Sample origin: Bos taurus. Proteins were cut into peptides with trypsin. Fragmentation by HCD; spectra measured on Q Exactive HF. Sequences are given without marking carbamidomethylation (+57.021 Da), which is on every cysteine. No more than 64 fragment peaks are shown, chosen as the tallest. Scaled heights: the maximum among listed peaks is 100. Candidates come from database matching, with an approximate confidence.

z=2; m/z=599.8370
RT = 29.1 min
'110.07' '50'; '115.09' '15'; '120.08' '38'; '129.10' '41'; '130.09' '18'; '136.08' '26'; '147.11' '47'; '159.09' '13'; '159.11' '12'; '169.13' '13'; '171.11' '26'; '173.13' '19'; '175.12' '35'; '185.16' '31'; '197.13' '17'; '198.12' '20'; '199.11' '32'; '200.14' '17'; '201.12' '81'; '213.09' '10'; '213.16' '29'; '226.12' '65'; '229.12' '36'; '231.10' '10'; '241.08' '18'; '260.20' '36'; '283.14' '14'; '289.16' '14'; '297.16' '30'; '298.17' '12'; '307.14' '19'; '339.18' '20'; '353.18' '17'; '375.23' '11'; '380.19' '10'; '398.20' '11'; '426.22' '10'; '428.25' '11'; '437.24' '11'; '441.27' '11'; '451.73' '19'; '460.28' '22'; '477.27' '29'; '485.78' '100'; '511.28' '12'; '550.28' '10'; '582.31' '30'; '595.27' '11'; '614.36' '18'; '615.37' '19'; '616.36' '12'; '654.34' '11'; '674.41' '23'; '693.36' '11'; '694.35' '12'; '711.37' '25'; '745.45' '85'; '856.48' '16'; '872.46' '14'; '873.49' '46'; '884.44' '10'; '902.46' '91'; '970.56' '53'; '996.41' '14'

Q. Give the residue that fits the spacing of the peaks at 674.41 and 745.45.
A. Taking the difference yields 71.04, in agreement with alanine (A), residue mass 71.04.

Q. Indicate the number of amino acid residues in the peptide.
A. Residue count: 11.

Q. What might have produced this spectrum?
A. VEPQATIAEIK
Confidence: 99%
Close rivals: none close

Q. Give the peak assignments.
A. 129.10 (y1-H2O) | 130.09 (y1-NH3) | 147.11 (y1) | 201.12 (a2) | 229.12 (b2) | 260.20 (y2) | 297.16 (int PQA) | 298.17 (a3) | 398.20 (int PQAT) | 428.25 (y8-H2O++) | 477.27 (y9-NH3++) | 485.78 (y9++) | 674.41 (y6) | 745.45 (y7) | 856.48 (y8-NH3) | 970.56 (y9)

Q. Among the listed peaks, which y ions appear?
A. y1, y2, y6, y7 and y9.